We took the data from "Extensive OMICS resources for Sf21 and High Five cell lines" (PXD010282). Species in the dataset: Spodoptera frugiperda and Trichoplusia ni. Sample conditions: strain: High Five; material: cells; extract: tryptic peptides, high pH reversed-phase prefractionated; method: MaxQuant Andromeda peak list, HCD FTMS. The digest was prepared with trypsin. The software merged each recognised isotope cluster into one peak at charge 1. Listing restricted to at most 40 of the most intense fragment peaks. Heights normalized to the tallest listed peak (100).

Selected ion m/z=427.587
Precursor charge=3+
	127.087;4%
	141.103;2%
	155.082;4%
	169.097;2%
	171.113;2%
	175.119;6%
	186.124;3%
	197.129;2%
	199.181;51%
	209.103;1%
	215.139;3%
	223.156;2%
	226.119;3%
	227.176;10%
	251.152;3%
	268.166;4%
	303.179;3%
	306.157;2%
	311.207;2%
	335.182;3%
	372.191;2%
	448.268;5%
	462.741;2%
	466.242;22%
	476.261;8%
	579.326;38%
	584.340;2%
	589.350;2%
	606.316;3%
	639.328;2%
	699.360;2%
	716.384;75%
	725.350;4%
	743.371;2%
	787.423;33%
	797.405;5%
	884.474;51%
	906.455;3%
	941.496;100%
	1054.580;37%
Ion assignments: {"y1 +R": 175.119, "y2 +Q": 303.179, "y3 +Y": 466.242, "y4 +L": 579.326, "y5 +H": 716.384, "y6 +A": 787.423, "y7 +P": 884.474, "y8 +G": 941.496, "y9 +L": 1054.580, "y10 2+ +I": 584.340, "b2 +LI": 227.176, "y5-NH3": 699.360, "y8-NH3 2+": 462.741, "a2": 199.181, "internal GP-CO": 127.087, "internal PA-CO": 141.103, "internal GP": 155.082, "internal PA": 169.097, "internal LG": 171.113, "internal AH": 209.103, "internal HL-CO": 223.156, "internal GPA": 226.119, "internal HL": 251.152, "internal LGP": 268.166, "internal PAH": 306.157}
Hits:
1) LILGPAHLYQR | 99%
Elemental formula: C60H97N17O14
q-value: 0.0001
Precursor neutral mass: 1279.739 Da
Order not shown by the fragments: none